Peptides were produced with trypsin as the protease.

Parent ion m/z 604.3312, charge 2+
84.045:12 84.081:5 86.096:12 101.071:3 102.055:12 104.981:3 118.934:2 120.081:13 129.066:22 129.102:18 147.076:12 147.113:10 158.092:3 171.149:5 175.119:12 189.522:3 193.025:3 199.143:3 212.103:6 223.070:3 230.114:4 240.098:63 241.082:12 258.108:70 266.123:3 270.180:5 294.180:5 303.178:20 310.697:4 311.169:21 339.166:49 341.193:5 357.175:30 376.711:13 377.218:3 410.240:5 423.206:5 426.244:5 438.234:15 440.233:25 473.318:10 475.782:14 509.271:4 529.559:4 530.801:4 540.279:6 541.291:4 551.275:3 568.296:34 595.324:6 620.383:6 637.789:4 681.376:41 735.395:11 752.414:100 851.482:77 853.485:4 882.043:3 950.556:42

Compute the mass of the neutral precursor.
The value is 1206.648 Da, the product of (m/z − 1.00728) and 2.

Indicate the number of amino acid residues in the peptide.
10 residues.

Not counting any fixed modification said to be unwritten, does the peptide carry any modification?
No.

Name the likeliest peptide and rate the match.
EQVVALQHQR, 99%

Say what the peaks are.
- 84.045: E-H2O immonium
- 86.096: L/I immonium
- 101.071: Q immonium
- 102.055: a(1)
- 158.092: y(1)-NH3
- 171.149: internal-VV-CO
- 175.119: y(1)
- 199.143: internal-VV
- 230.114: a(2)
- 240.098: b(2)-H2O
- 241.082: b(2)-NH3
- 258.108: b(2)
- 266.123: internal-QH
- 270.180: internal-VVA
- 303.178: y(2)
- 339.166: b(3)-H2O
- 341.193: y(5)++
- 357.175: b(3)
- 376.711: y(6)++
- 423.206: y(3)-NH3
- 426.244: y(7)++
- 438.234: b(4)-H2O
- 440.233: y(3)
- 475.782: y(8)++
- 509.271: b(5)-H2O
- 551.275: y(4)-NH3
- 568.296: y(4)
- 595.324: precursor-H2O++
- 681.376: y(5)
- 735.395: y(6)-NH3
- 752.414: y(6)
- 851.482: y(7)
- 950.556: y(8)

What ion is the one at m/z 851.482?
The ion y(7) gives the peak at m/z 851.482; it corresponds to the last 7 residues (VALQHQR), charge 1+.

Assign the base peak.
The peak at m/z 752.414 is assigned to y(6), which represents the last 6 residues (ALQHQR), charge 1+.

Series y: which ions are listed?
y1, y2, y3, y4, y5, y6, y7 and y8.